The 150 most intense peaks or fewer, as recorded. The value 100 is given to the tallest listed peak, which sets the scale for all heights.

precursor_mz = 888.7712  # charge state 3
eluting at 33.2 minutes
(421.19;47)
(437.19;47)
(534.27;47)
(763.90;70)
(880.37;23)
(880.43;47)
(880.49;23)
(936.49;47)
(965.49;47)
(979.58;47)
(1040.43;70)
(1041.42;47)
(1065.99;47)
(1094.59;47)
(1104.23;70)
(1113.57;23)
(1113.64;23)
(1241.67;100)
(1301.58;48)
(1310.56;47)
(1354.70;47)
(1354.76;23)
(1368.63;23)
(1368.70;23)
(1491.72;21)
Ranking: {"TLILVSHSQDFLNGVC(+57.02)TNMIDMR": "90%"}
Modifications: carbamidomethylation on C16
Precursor error: +1.8 ppm
Intensity explained: 37%
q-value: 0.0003
Measured neutral mass: 2663.292 Da
Order not fixed by the main ion series: T1-D10, N13-V15, C16-M19, D21-R23
Identified fragments:
- 421.19: y(3)
- 534.27: y(4)
- 1040.43: y(8)
- 1094.59: b(10)
- 1113.57: b(20)-H2O^2+
- 1241.67: b(11)
- 1310.56: y(11)
- 1354.76: b(12)

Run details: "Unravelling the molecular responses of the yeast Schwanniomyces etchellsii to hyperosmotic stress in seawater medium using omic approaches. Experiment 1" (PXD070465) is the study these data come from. Enzyme: trypsin. The spectra were recorded on TripleTOF 6600+.